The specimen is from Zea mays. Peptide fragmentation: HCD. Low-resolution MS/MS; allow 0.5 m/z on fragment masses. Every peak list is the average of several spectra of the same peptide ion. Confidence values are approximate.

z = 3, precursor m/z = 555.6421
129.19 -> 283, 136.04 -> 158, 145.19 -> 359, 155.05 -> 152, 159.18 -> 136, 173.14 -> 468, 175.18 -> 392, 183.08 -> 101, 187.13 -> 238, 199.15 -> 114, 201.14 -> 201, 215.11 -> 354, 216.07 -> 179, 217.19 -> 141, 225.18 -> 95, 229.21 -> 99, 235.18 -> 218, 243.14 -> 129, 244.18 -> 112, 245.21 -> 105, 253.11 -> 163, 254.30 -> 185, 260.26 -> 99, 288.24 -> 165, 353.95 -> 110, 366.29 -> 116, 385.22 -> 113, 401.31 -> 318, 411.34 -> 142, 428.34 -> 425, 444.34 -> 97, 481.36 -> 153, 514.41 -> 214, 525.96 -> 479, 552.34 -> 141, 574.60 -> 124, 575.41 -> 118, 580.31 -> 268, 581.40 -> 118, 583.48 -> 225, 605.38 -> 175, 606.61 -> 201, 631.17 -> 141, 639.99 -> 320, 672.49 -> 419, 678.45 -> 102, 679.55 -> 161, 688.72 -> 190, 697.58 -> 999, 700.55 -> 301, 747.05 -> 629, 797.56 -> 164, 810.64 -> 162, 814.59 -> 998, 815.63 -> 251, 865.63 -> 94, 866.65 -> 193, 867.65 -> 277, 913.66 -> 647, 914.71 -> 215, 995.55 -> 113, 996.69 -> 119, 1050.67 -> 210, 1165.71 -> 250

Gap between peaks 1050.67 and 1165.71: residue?
The gap comes to 115.04. The residue that fits is aspartate (D), residue mass 115.03.

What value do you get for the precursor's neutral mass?
Using (m/z − 1.00728) × 3, the mass is 1663.904 Da.

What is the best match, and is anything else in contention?
ATVDIDHVNWLLLR, 99%

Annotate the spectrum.
m/z 145.19: a2
m/z 155.05: b2-H2O
m/z 159.18: Imm-W
m/z 173.14: b2
m/z 175.18: y1
m/z 254.30: b3-H2O
m/z 288.24: y2
m/z 401.31: y3
m/z 514.41: y4
m/z 525.96: y8++
m/z 583.48: y9++
m/z 639.99: y10++
m/z 697.58: y11++
m/z 700.55: y5
m/z 747.05: y12++
m/z 797.56: y13++ or y6-NH3
m/z 814.59: y6
m/z 815.63: y6 13C
m/z 913.66: y7
m/z 914.71: y7 13C
m/z 1050.67: y8
m/z 1165.71: y9

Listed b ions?
b2.

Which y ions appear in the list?
y1, y2, y3, y4, y5, y6, y7, y8, y9, y10, y11 and y12.

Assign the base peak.
The ion y11++ gives the peak at m/z 697.58; it corresponds to the last 11 residues (DIDHVNWLLLR), charge 2+.

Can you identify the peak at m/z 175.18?
The peak at m/z 175.18 comes from y1, that is, the last residue (R), charge 1+.